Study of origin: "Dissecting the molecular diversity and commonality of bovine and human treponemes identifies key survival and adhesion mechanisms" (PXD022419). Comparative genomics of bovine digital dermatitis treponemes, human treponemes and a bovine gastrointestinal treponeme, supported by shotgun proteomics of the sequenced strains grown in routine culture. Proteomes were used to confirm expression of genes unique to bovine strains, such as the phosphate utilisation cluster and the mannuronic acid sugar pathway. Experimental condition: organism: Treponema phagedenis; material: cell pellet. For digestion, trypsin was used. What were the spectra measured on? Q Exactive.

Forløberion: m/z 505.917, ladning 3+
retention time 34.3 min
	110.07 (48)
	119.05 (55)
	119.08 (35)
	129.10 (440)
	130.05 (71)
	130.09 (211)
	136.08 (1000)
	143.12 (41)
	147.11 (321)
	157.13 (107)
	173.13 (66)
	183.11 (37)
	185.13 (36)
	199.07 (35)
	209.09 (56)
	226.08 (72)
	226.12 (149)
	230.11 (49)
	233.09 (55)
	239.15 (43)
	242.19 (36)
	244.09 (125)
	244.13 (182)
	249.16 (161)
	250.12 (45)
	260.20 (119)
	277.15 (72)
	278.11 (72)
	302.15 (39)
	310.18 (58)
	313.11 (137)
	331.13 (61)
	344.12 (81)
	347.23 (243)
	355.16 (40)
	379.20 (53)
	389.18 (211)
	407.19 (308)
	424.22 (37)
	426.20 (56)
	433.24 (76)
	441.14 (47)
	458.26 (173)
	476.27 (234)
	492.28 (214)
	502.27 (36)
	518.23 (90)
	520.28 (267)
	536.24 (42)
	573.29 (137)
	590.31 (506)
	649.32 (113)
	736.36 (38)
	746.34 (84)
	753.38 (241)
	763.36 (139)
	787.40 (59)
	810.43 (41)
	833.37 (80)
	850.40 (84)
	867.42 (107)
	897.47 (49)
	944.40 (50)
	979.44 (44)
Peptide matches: {"DKYIENYNESIK": 0.99}
Modified residues: none | Calculated mass: 1514.7253 Da | Share of listed intensity explained: 80% | Source protein: Mannonate dehydratase (uxuA, A0A0B7H3E3) | Residues the ladder does not order: D1-K2
Identified fragments:
129.10 → y1-18
130.09 → y1-17
136.08 → Imm-Y
147.11 → y1
226.08 → int EN-18
226.12 → b2-18
242.19 → y2-18
244.09 → int EN
244.13 → b2
249.16 → int YI-28
250.12 → int NY-28
260.20 → y2
277.15 → int YI
278.11 → int NY
313.11 → int NES-18
331.13 → int NES
347.23 → y3
379.20 → a3
389.18 → b3-18
407.19 → b3
458.26 → y4-18
476.27 → y4
492.28 → a4
502.27 → b4-18
520.28 → b4
573.29 → y5-17
590.31 → y5
649.32 → b5
736.36 → y6-17
746.34 → b6-17
753.38 → y6
763.36 → b6
850.40 → y7-17
867.42 → y7
979.44 → y8-17